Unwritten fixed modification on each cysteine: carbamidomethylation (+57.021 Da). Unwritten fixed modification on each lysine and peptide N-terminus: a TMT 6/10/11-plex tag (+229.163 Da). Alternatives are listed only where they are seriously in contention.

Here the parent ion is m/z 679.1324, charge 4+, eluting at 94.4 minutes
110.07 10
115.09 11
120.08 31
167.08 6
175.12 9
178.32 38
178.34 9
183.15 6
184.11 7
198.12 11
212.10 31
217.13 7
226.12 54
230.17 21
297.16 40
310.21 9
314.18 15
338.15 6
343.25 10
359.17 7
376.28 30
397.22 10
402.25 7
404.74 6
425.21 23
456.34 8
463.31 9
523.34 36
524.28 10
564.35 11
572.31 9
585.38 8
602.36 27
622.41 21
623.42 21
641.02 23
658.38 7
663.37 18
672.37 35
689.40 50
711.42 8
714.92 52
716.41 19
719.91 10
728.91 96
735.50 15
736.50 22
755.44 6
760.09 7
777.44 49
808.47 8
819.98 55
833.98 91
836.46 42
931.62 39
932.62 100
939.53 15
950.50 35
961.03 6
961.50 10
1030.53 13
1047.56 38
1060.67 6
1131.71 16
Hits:
#1 LLEGEESRISLPLPNFSSLNLR - 99%
Formula: C118[13C]4H202N31[15N]O37
Error: -0.3 ppm
Bond coverage: 14 of 21
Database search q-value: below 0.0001
Organism: Homo sapiens
Precursor neutral mass: 2712.500 Da
Annotation: 728.91 (b(11) 2+); 833.98 (b(13) 2+); 689.40 (y(6)); 777.44 (b(12) 2+); 836.46 (y(7)); 1047.56 (y(9)); 672.37 (b(10) 2+); 950.50 (y(8)); 120.08 (imm(F)); 212.10 (internal PN); 602.36 (y(5)); 230.17 (intact tag); 663.37 (b(10)-H2O 2+); 939.53 (b(15) 2+); 1030.53 (y(9)-NH3); 719.91 (b(11)-H2O 2+); 524.28 (y(9) 2+); 343.25 (b(1)); 572.31 (b(8) 2+); 175.12 (y(1)); 456.34 (b(2)); 585.38 (b(3)); 184.11 (internal PN-CO); 402.25 (y(3)); 359.17 (internal PNF)

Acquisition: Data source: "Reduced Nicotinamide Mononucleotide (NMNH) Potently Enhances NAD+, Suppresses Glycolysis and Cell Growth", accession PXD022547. This sample is of Homo sapiens origin. Recorded for this sample: material: cultured cells. Proteins were proteolysed with trypsin. Instrument used: Orbitrap Fusion Lumos. Fragmentation used: HCD.